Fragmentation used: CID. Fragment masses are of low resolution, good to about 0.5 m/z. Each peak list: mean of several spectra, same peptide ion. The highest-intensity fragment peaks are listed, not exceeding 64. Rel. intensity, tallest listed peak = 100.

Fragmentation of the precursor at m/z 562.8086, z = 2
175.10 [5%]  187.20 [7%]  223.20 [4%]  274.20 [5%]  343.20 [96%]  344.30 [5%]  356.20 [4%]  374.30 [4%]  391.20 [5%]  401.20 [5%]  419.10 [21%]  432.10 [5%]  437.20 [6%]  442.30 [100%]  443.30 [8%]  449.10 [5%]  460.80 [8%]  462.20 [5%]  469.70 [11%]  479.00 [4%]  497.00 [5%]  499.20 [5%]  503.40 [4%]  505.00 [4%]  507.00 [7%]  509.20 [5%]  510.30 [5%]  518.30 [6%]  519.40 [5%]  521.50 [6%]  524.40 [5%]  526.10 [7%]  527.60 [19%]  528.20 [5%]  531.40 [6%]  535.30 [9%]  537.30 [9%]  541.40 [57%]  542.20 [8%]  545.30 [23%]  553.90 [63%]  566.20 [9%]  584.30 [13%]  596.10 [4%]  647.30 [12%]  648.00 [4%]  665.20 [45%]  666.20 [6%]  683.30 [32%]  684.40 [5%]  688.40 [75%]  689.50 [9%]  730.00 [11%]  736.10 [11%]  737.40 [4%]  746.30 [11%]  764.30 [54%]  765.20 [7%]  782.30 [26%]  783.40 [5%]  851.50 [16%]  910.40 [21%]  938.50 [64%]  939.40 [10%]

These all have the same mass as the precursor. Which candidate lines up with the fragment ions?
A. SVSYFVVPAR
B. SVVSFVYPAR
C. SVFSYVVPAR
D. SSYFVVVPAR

It is A, SVSYFVVPAR.

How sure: almost certain, 99%
Fragment assignments: y1 (175.10); b2 (187.20); b3 (274.20); y3 (343.20); b4-H2O (419.10); b4 (437.20); y4 (442.30); y4 M+1 (443.30); y8^2 (469.70); y5-NH3 (524.40); y5 (541.40); prec-H2O^2 (553.90); b5-H2O (566.20); b5 (584.30); b6 (683.30); b6 M+1 (684.40); y6 (688.40); y6 M+1 (689.50); b7-H2O (764.30); b7-H2O M+1 (765.20); b7 (782.30); b7 M+1 (783.40); y7 (851.50); y8 (938.50); y8 M+1 (939.40)